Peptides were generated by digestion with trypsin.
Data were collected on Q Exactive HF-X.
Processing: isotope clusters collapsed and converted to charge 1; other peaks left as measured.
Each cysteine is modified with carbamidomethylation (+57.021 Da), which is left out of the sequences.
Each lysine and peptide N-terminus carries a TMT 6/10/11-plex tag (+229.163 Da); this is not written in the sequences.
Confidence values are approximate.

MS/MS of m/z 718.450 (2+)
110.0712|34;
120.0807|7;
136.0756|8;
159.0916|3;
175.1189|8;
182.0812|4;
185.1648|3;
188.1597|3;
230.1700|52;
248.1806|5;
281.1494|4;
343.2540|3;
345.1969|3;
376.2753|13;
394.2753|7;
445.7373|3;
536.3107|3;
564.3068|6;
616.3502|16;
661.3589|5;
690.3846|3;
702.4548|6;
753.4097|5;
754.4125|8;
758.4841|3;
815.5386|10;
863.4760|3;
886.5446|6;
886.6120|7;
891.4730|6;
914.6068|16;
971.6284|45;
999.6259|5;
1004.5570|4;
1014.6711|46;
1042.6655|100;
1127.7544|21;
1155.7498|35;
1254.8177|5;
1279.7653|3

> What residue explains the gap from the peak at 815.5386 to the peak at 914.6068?
Measured gap 99.0682 versus residue mass 99.0684: a match to valine (V).

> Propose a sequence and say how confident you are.
1. DKLVGAIVY (99%)

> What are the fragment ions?
136.0756 (imm. Y), 182.0812 (y1), 230.1700 (tag ion), 281.1494 (y2), 345.1969 (b1), 702.4548 (b2), 815.5386 (b3), 886.6120 (a4), 914.6068 (b4), 971.6284 (b5), 1014.6711 (a6), 1042.6655 (b6), 1127.7544 (a7), 1155.7498 (b7), 1254.8177 (b8)

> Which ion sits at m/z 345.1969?
That's b1 at m/z 345.1969, in other words the first residue (D), charge 1+.

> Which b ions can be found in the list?
b1, b2, b3, b4, b5, b6, b7 and b8.

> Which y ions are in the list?
y1 and y2.